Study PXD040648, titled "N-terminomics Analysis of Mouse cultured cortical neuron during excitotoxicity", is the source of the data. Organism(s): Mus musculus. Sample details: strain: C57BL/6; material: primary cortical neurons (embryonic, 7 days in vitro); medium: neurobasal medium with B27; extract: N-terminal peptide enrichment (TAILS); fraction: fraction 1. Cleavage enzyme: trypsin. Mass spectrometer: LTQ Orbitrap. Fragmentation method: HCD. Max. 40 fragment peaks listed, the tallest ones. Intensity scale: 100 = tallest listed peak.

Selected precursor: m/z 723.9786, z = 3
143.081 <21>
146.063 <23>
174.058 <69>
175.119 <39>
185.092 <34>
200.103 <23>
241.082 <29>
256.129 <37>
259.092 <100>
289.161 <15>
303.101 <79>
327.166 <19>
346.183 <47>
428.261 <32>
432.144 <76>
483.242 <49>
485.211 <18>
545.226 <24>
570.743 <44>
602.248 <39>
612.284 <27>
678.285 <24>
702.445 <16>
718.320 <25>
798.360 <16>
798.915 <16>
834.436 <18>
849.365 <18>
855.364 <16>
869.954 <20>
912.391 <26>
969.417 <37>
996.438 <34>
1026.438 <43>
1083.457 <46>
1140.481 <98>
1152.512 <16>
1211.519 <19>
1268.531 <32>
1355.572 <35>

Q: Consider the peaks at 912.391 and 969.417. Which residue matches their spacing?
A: The gap equals 57.026 and corresponds to glycine (G), which has a residue mass of 57.021.

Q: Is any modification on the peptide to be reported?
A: Yes, namely acetylation on the N-terminus.

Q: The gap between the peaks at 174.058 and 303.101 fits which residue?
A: The two peaks differ by 129.043; this matches glutamate (E), residue mass 129.043.

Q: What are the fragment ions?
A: y1 +R at 175.119 | y3 +GG at 289.161 | y4 +G at 346.183 | y5 +H at 483.242 | y6 +E at 612.284 | y8 +GE at 798.360 | y9 +G at 855.364 | y10 +G at 912.391 | y11 +G at 969.417 | y11^2 at 485.211 | y12 +G at 1026.438 | y13 +G at 1083.457 | y14 +G at 1140.481 | y14^2 at 570.743 | y15 +A at 1211.519 | y16 +G at 1268.531 | y17 +S at 1355.572 | y17^2 at 678.285 | b1 +(ac)-M at 174.058 | b2 +E at 303.101 | b3 +E at 432.144 | b4 +L at 545.226 | b5 +G at 602.248 | a1 at 146.063 | int(AA) at 143.081 | int(GAA) at 200.103 | int(EE-H2O) at 241.082 | int(EE) at 259.092

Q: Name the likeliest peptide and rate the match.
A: {"(ac)-MEELGAAASGAGGGGGGGEEHGGGR": "99%"}

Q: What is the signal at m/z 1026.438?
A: m/z 1026.438 is identified as y12, representing the last 12 residues (GGGGGEEHGGGR), charge 1+.

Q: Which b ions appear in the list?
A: b1, b2, b3, b4 and b5.

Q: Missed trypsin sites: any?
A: Zero missed sites.

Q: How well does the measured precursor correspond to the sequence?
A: m/z calculated: 723.9787. Resulting error: -0.1 ppm.